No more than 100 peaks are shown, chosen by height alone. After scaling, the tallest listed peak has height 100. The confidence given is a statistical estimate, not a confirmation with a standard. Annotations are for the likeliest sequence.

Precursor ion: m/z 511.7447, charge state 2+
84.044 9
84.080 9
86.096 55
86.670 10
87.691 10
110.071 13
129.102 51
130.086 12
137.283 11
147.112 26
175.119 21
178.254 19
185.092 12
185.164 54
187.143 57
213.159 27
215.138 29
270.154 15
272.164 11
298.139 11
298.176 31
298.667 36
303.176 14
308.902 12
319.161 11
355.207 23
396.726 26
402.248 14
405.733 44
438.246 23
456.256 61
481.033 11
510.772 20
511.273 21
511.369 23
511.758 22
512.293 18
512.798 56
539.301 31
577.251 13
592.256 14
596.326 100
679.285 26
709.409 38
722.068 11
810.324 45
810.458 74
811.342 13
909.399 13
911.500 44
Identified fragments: 147.112 [y1 +K], 319.161 [y3 +DG], 592.256 [y6 +GSE], 679.285 [y7 +S], 810.324 [y8 +M], 909.399 [y9 +V], 213.159 [b2 +LV], 129.102 [y1-H2O], 130.086 [y1-NH3], 185.164 [a2], 84.044 [imm(E-H2O)], 84.080 [imm(K-NH3)], 86.096 [imm(L/I)]
Peptide candidates:
#1 LVMSGSEDGK, 99%
Mods: none
Calculated mass: 1021.4750 Da
Error: -0.2 ppm
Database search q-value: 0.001
Observed mass: 1021.475 Da

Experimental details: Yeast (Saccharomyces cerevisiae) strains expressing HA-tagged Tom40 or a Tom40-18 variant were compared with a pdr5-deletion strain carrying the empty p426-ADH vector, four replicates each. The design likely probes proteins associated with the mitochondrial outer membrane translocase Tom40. Sample details: organism: Saccharomyces cerevisiae. enzyme=trypsin. Fragmentation method: HCD.